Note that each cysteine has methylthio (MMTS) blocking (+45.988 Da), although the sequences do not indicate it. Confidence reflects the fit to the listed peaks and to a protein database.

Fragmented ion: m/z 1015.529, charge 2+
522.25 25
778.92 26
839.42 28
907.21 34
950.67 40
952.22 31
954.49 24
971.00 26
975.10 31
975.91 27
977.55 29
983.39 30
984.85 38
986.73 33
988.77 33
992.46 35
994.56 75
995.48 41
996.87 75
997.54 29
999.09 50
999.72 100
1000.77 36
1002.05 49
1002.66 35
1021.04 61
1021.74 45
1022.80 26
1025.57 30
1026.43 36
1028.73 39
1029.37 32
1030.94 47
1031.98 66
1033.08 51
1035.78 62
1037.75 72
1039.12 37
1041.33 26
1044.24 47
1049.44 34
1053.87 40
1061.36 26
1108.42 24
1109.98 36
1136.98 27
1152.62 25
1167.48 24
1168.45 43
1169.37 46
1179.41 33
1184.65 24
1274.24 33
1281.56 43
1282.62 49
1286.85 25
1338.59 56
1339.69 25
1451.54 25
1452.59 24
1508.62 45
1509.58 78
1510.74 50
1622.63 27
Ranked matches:
- LPVVIGGLLDVDCSEDVIK (very likely)
Molecular formula: C89H152N20O29S2
Explained intensity: 11%
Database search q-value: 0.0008
Neutral mass: 2029.043 Da
Order taken from the database: L1-I5, G7-L8, C13-K19
Interpreted peaks:
522.25: b5
839.42: y7
954.49: y8
977.55: b10
1168.45: y10
1281.56: y11
1451.54: y13
1452.59: y13 iso1
1508.62: y14

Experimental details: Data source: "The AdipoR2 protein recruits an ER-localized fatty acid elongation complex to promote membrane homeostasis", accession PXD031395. The study's record names Caenorhabditis elegans and Homo sapiens. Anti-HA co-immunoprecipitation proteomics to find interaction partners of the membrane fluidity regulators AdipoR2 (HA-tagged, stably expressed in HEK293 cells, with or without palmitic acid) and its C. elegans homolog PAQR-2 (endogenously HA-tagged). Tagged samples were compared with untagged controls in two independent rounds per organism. Conditions of this sample: material: whole worms; genotype: HA::PAQR-2 (endogenous tag); extract: anti-HA immunoprecipitate; method: Orbitrap Fusion, CID ion trap. Proteins were proteolysed with trypsin. Dissociation method: CID. MS2 resolution: low (0.5 m/z tolerance).